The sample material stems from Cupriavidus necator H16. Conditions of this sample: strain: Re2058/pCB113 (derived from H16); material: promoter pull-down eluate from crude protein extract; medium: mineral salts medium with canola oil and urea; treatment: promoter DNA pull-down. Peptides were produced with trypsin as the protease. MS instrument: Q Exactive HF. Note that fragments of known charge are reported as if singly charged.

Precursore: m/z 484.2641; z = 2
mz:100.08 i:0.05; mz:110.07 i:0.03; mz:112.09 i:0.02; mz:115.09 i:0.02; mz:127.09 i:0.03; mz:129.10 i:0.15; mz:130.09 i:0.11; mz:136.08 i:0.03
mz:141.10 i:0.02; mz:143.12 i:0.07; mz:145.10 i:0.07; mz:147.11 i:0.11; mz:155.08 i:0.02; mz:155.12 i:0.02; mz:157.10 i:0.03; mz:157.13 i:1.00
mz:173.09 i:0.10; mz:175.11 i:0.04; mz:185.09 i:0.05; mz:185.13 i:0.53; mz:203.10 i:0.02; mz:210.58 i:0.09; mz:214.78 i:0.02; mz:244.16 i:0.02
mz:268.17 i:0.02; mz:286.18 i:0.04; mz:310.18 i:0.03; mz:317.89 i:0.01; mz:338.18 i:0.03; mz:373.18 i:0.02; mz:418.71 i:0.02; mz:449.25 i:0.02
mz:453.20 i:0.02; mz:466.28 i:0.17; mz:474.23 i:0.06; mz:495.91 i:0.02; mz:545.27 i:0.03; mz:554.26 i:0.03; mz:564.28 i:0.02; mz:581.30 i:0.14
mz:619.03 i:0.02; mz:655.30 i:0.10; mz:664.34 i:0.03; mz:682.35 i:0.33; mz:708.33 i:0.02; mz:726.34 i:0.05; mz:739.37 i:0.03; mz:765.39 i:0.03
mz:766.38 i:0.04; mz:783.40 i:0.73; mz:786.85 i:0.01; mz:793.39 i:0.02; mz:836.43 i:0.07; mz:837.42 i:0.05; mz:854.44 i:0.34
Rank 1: IATTDRYK
Confidence: 0.50
Next best: LATTDRYK (0.50)
The sequence fits with Ile and with Leu.
Neutral mass: 966.514 Da
Interpreted peaks under the best match:
- imm(R-NH3), 112.09
- y1-H2O, 129.10
- y1-NH3, 130.09
- imm(Y), 136.08
- AT-CO internal, 145.10
- y1, 147.11
- AT-H2O internal, 155.08
- a2, 157.13
- AT internal, 173.09
- TT-CO internal, 175.11
- TT-H2O internal, 185.09
- b2, 185.13
- TT internal, 203.10
- b3-H2O, 268.17
- b3, 286.18
- y2, 310.18
- TDR internal, 373.18
- y7-H2O++, 418.71
- y3-NH3, 449.25
- y3, 466.28
- TTDR internal, 474.23
- y4-NH3, 564.28
- y4, 581.30
- y5-H2O, 664.34
- y5, 682.35
- y6-H2O, 765.39
- y6-NH3, 766.38
- y6, 783.40
- y7-H2O, 836.43
- y7, 854.44